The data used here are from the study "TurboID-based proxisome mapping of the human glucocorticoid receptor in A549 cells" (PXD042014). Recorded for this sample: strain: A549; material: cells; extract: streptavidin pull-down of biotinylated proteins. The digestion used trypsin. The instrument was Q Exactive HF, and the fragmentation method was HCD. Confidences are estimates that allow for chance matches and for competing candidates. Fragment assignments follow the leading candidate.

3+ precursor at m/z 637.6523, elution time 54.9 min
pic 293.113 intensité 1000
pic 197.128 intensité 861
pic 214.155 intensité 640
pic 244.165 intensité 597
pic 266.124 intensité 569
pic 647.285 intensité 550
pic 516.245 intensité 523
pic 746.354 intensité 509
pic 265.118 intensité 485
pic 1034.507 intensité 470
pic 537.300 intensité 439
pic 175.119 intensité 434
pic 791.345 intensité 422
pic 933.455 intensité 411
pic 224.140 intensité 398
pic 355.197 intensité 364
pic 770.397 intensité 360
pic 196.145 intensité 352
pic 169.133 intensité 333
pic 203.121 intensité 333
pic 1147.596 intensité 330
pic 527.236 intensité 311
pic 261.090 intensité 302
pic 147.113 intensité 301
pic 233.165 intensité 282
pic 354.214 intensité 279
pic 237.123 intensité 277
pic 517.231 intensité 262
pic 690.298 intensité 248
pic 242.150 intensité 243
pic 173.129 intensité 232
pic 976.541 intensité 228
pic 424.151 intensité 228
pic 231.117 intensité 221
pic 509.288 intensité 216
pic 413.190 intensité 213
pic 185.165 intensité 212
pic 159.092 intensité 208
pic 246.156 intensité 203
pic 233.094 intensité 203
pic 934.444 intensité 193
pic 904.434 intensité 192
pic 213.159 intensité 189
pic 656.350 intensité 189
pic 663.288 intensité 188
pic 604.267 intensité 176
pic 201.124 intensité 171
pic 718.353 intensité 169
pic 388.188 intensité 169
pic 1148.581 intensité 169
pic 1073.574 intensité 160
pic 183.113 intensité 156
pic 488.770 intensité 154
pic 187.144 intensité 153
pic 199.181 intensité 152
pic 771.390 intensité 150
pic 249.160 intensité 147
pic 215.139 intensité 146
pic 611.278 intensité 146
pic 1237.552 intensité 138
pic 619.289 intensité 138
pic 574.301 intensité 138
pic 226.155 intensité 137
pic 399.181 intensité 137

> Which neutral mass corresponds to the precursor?
That works out to 1909.935 Da: (m/z − 1.00728) × 3.

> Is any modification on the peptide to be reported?
None to report.

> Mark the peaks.
147.113 (y1+); 244.165 (y2+); 509.288 (y4+); 656.350 (y5+); 770.397 (y6+); 933.455 (y7+); 1034.507 (y8+); 1147.596 (y9+); 574.301 (y9++); 242.150 (b2+); 226.155 (y2-H2O+); 354.214 (y3-H2O+); 355.197 (y3-NH3+); 224.140 (b2-H2O+); 388.188 (b3-NH3+); 516.245 (b4-H2O+); 517.231 (b4-NH3+); 647.285 (b5-H2O+); 746.354 (b6-H2O+); 214.155 (a2+); 399.181 (internal NFH); 413.190 (internal FHQ); 424.151 (internal YEM); 527.236 (internal NFHQ)

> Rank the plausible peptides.
#1 QLYEMVLTYNFHQPK (99%)

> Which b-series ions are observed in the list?
b2.